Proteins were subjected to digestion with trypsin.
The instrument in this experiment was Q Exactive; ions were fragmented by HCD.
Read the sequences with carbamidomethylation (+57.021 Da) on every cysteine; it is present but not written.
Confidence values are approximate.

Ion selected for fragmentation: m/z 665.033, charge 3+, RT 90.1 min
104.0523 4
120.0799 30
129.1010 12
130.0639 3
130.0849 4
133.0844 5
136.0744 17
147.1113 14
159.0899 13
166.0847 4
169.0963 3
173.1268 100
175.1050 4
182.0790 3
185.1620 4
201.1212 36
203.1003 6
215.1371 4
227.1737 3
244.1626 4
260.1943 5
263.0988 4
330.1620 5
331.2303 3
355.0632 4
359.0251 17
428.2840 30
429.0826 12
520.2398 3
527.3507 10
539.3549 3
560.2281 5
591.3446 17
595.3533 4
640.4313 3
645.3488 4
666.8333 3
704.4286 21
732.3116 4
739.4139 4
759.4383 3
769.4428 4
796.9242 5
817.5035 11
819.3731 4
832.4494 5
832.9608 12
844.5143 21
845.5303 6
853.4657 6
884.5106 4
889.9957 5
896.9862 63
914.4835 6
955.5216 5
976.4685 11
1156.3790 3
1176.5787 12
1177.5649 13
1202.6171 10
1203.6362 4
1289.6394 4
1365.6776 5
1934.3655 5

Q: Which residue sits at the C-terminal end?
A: The residue is lysine (K).

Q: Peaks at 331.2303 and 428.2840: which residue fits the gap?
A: The peaks are 97.0537 apart, matching proline (P) with residue mass 97.0528.

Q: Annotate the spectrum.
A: 173.1268 (a(2)), 896.9862 (y(15)++), 201.1212 (b(2)), 120.0799 (imm. F), 428.2840 (y(4)), 704.4286 (y(6)), 591.3446 (y(5)), 136.0744 (imm. Y), 147.1113 (y(1)), 1176.5787 (b(10)), 129.1010 (y(1)-H2O), 817.5035 (y(7)), 853.4657 (y(14)++), 914.4835 (b(8)), 260.1943 (y(2)), 796.9242 (y(13)++), 130.0849 (y(1)-NH3), 739.4139 (y(12)++), 263.0988 (int. FD), 227.1737 (int. LL), 169.0963 (int. PA), 331.2303 (y(3))

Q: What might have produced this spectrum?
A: SLSIDRLEFDLLYPAIK - 99%